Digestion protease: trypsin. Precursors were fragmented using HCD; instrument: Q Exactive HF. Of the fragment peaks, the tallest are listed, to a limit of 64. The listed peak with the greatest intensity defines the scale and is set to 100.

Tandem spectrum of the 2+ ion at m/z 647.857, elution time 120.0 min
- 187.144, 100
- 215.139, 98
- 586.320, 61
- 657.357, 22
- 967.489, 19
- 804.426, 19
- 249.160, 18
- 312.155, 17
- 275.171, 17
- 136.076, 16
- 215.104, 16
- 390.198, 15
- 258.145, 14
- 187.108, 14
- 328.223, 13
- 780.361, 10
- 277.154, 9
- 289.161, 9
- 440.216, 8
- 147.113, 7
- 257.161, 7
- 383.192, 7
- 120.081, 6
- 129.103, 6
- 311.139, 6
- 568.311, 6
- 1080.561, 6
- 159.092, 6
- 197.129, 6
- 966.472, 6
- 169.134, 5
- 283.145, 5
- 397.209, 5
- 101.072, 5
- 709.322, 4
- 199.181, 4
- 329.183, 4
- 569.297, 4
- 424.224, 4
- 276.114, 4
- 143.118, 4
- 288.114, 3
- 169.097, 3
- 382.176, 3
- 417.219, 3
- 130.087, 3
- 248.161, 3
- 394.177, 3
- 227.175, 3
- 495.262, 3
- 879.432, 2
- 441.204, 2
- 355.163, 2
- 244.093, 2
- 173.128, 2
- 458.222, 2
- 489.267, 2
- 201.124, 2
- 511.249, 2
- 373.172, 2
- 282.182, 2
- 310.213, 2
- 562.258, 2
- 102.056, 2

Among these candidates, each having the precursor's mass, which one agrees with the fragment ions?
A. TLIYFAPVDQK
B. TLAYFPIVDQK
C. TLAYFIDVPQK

A
Number of matched b and y ions: 11 for A, 6 for B and 5 for C.

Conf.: 99%
Explained peaks: 101.07 immonium Q; 120.08 immonium F; 129.10 y1-H2O; 130.09 y1-NH3; 136.08 immonium Y; 147.11 y1; 169.10 int AP; 187.14 a2; 197.13 b2-H2O; 199.18 int LI-CO; 215.14 b2; 227.18 int LI; 244.09 int DQ; 249.16 int IY-CO; 257.16 y2-H2O; 258.15 y2-NH3; 275.17 y2; 277.15 int IY; 283.15 int YF-CO; 310.21 b3-H2O; 311.14 int YF; 312.16 int PVD; 328.22 b3; 329.18 y6++; 373.17 y3-NH3; 382.18 int YFA; 383.19 int APVD; 390.20 y3; 424.22 int IYF; 440.22 int PVDQ; 489.27 y4; 495.26 int IYFA; 568.31 y5-H2O; 569.30 y5-NH3; 586.32 y5; 657.36 y6; 804.43 y7; 967.49 y8
Probably co-isolated: DVLSVAFSADNR, charge 2, m/z 647.33; its peaks: 215.10 b2; 289.16 y2; 562.26 y5; 709.32 y6; 780.36 y7; 879.43 y8